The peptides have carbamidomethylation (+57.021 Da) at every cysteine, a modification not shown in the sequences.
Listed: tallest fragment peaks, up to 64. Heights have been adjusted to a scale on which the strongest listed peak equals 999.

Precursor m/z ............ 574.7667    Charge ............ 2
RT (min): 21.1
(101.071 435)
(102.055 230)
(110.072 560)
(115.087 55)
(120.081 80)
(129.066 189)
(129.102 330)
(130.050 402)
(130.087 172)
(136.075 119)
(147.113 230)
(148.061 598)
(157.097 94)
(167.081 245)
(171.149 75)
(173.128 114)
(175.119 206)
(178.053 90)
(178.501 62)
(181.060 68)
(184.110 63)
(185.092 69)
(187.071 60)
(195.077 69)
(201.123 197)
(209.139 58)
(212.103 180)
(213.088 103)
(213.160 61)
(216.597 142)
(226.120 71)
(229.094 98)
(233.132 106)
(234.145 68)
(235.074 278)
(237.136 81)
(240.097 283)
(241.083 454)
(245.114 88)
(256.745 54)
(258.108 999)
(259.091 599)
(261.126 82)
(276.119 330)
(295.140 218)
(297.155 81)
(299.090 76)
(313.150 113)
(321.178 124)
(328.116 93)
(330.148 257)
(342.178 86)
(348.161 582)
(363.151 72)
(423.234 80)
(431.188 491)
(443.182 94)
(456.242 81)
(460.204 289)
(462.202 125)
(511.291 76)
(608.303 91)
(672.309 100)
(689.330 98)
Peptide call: ISM(ox)INNPSQE (very high)
Calculated monoisotopic mass: 1147.5179 Da
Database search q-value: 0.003
Protein's organism: Mus musculus
Precursor neutral mass: 1147.519 Da
Peptide ends: one end was not made by the enzyme
Residues whose order the peaks leave open: I1-S2, I4-N6
Fragment ions: 101.071 -> Imm-Q, 102.055 -> Imm-E, 130.050 -> y1-H2O, 148.061 -> y1, 173.128 -> a2, 201.123 -> b2, 258.108 -> y2-H2O, 259.091 -> y2-NH3, 276.119 -> y2, 295.140 -> internal PSQ-H2O, 313.150 -> internal PSQ, 330.148 -> b3-H2O, 342.178 -> internal INN, 348.161 -> b3, 363.151 -> y3, 443.182 -> y4-NH3, 460.204 -> y4, 462.202 -> internal SM(ox)IN, 511.291 -> b5-CH4SO, 672.309 -> b6-NH3, 689.330 -> b6

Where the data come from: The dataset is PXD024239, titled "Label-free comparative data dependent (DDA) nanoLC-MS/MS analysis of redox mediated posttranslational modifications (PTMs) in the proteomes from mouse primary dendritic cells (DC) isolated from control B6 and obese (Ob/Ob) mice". The sample under study is from Mus musculus. The proteins underwent trypsin digestion. Data were collected on Q Exactive HF.